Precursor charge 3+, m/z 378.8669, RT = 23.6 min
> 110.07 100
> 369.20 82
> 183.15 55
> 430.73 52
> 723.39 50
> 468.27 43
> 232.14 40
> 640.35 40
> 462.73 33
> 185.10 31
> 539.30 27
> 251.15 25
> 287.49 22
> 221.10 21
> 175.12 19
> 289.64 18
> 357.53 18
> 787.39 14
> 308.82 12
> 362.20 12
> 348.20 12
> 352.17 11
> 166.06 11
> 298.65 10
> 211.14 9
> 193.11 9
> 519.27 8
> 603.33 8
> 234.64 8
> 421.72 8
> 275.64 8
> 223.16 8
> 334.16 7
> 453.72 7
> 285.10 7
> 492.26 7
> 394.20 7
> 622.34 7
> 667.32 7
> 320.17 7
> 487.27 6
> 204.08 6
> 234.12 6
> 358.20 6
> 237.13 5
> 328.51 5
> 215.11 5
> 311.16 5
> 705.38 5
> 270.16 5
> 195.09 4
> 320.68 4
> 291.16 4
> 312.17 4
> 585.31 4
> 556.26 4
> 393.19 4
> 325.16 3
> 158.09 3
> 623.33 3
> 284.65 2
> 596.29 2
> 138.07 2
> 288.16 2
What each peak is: 175.12: y1 +R, 232.14: y2 +G, 369.20: y3 +H, 185.10: y3 2+, 468.27: y4 +V, 234.64: y4 2+, 539.30: y5 +A, 270.16: y5 2+, 640.35: y6 +T, 320.68: y6 2+, 787.39: y7 +M(+15.99), 394.20: y7 2+, 462.73: y8 2+ +H, 308.82: y8 3+, 519.27: y9 2+ +L, 211.14: b2 +PL, 348.20: b3 +H, 596.29: b5 +M(+15.99)T, 298.65: b5 2+, 667.32: b6 +A, 334.16: b6 2+, 158.09: y1-NH3, 215.11: y2-NH3, 352.17: y3-NH3, 622.34: y6-H2O, 312.17: y6-NH3 2+, 723.39: y7-CH4SO, 362.20: y7-CH4SO 2+, 430.73: y8-CH4SO 2+, 453.72: y8-H2O 2+, 487.27: y9-CH4SO 2+, 289.64: b5-H2O 2+, 603.33: b6-CH4SO, 183.15: a2, 357.53: parent-CH4SO 3+, 195.09: int(HG), 223.16: int(LH-CO), 237.13: int(VH), 251.15: int(LH), 285.10: int(HM(+15.99)), 110.07: H immonium
Peptide call: PLHM(+15.99)TAVHGR (confident, 99%)
PTMs: oxidation on M4 | Matched intensity: 84% | Cleavages seen: 9 of 9 | Source protein: Serine/threonine-protein phosphatase 6 regulatory ankyrin repeat subunit B (ANKRD44, Q8N8A2) | Organism: Homo sapiens | Precursor neutral mass: 1133.579 Da | Order taken from the database: none

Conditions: Sample: Homo sapiens. Which fragmentation method? HCD.